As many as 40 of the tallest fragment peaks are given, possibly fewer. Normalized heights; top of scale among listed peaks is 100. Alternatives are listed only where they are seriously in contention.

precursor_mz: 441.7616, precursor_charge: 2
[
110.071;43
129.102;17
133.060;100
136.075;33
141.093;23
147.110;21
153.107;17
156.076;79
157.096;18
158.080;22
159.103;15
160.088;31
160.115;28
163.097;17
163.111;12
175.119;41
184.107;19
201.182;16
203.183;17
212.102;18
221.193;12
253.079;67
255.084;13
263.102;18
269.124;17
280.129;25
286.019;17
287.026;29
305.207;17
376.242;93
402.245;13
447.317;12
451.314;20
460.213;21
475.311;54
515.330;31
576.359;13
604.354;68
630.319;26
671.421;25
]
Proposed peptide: GPGGVVLQR (55%); else something else (45%)
Observed mass: 881.509 Da
Annotated peaks: {"175.119": "y1 +R", "515.330": "y4 +VLQ", "671.421": "y6 +GV", "212.102": "b3 +GPG", "269.124": "b4 +G", "184.107": "a3"}

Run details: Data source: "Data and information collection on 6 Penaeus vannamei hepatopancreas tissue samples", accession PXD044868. Species: Penaeus vannamei. The sample: material: hepatopancreas; treatment: white spot syndrome virus infection; time: 12 h post infection. Proteins were proteolysed with trypsin. Data were collected on Q Exactive HF.